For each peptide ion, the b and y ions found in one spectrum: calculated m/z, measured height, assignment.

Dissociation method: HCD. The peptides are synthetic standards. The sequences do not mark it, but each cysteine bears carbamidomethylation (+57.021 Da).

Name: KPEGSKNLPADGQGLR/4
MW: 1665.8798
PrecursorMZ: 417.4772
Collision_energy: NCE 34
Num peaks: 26
144.605 2 y2^2
173.116 2 y3^2
175.119 44 y1
226.155 12 b2
288.203 15 y2
345.224 100 y3
355.198 6 b3
371.198 6 b7^2
412.219 2 b4
419.230 30 y12^3
427.740 53 b8^2
438.237 1 y13^3
473.283 15 y4
476.267 9 b9^2
481.251 2 y14^3
499.251 10 b5
511.785 14 b10^2
530.305 23 y5
569.299 8 b11^2
597.809 7 b12^2
627.346 18 b6
645.331 13 y6
716.369 4 y7
741.389 4 b7
854.473 10 b8
926.505 1 y9

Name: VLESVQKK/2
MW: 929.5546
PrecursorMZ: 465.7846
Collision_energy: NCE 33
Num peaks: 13
147.113 20 y1
213.160 30 b2
275.208 22 y2
295.187 1 y5^2
342.202 2 b3
359.708 3 y6^2
403.266 13 y3
416.250 20 y7^2
429.234 2 b4
502.335 7 y4
589.367 42 y5
718.409 100 y6
831.493 32 y7

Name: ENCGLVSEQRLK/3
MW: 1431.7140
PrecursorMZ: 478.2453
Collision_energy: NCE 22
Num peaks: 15
147.113 2 y1
244.093 3 b2
272.682 3 y4^2
337.203 3 y5^2
380.719 60 y6^2
404.123 1 b3
430.253 79 y7^2
486.795 33 y8^2
515.306 100 y9^2
544.357 3 y4
595.322 77 y10^2
652.343 11 y11^2
673.399 2 y5
760.431 6 y6
859.500 1 y7